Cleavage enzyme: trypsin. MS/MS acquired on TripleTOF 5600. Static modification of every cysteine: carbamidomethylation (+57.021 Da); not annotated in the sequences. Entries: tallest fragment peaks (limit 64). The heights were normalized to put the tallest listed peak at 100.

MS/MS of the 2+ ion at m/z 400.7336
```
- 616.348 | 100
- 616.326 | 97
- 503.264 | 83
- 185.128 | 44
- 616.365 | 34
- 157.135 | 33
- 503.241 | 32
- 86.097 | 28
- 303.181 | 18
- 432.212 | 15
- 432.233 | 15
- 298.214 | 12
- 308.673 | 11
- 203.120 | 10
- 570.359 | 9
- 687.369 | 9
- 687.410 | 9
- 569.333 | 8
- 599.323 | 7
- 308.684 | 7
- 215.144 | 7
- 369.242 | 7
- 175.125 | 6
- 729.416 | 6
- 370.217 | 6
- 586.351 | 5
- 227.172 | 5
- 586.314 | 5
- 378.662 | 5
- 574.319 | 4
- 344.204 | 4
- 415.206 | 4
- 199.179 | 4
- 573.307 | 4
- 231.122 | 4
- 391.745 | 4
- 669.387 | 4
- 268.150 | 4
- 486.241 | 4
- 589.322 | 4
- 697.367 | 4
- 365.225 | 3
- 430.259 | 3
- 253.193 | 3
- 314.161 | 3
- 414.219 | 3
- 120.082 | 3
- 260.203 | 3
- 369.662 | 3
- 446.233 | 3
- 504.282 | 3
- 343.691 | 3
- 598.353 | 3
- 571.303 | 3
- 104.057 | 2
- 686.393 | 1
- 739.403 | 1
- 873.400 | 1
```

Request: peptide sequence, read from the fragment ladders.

For the precursor at m/z 400.7336 in charge state 2+, the neutral mass is 799.453 Da.

With water plus a proton (19.018) as the starting point, the y ladder from the C-terminus reads:
y2 303.181: +284.163 = a gap that fits Q + R (order open)
y3 432.212: +129.031 = E
y4 503.264: +71.052 = A
y5 616.348: +113.084 = L/I
y6 729.416: +113.068 = L/I
MH+ exceeds the last y ion by 71.04, corresponding to A

Reading from the N-terminal end, the b series starts at a proton (1.007):
b2 185.128: +184.121 = a gap that fits A + L/I (order open)
b3 298.214: +113.086 = L/I

Combined: ALLAE{284.163}. These steps give only the mass of each gap. L stands for leucine or isoleucine, which have the same mass.

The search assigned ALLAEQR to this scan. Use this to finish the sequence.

QR weighs 284.160, for the gap of 284.163.
Peptide mass: 799.455 Da (calculated).

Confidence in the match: 0.95
Fragment annotation: 616.348 [y5], 503.264 [y4], 185.128 [b2], 157.135 [a2], 86.097 [L/I immonium], 303.181 [y2], 432.212 [y3], 298.214 [b3], 308.673 [y5^2], 599.323 [y5-NH3], 729.416 [y6]